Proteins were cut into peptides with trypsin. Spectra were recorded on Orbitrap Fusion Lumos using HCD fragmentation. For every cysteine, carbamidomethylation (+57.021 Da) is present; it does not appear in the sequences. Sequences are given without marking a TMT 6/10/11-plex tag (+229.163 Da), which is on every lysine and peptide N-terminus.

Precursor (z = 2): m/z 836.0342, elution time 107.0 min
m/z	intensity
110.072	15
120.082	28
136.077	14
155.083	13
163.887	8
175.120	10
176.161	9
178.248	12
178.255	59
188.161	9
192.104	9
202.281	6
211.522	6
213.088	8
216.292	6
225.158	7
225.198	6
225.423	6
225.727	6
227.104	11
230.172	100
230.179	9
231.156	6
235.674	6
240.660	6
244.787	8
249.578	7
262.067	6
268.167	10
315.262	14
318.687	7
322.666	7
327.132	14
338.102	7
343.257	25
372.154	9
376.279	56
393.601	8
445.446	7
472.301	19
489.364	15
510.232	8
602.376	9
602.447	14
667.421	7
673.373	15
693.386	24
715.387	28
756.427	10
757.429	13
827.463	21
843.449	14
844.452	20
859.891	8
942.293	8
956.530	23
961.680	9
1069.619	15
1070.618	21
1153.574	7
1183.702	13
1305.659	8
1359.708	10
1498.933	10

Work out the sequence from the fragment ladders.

Converting the precursor at m/z 836.0342 (2+) to neutral mass gives 1670.054 Da.

y series, reading in from the C-terminus, initial value water plus a proton (19.018):
y1 376.279: +357.261 = K(+229.16)
y2 489.364: +113.085 = L/I
y3 602.447: +113.083 = L/I
The gap from the last y ion to the whole peptide (MH+) is 1068.61, which corresponds to unidentified residues

The b ladder begins at 1.007 (a proton) and is read from the N-terminus:
b1 343.257: +342.250 = L/I with the terminal +229.16
b2 472.301: +129.044 = E
b4 715.387: +243.086 = a gap consistent with D + Q, or E + N, or G + W
b5 843.449: +128.062 = Q
b6 956.530: +113.081 = L/I
b7 1069.619: +113.089 = L/I
Going from the last b ion to the whole peptide (MH+ minus water): 583.43 = unidentified residues

From these steps alone: LE[gap 243.086]QLLLLK. Each L may be isoleucine.

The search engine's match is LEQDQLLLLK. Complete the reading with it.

243.086 Da is QD, whose residues add up to 243.086.
Peptide mass: 1670.038 Da (calculated).

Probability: 99%
What each peak is: 230.17 -> whole tag, 315.26 -> a(1), 343.26 -> b(1), 372.15 -> QDQ internal, 376.28 -> y(1), 472.30 -> b(2), 489.36 -> y(2), 602.45 -> y(3), 715.39 -> b(4), 843.45 -> b(5), 956.53 -> b(6), 1069.62 -> b(7)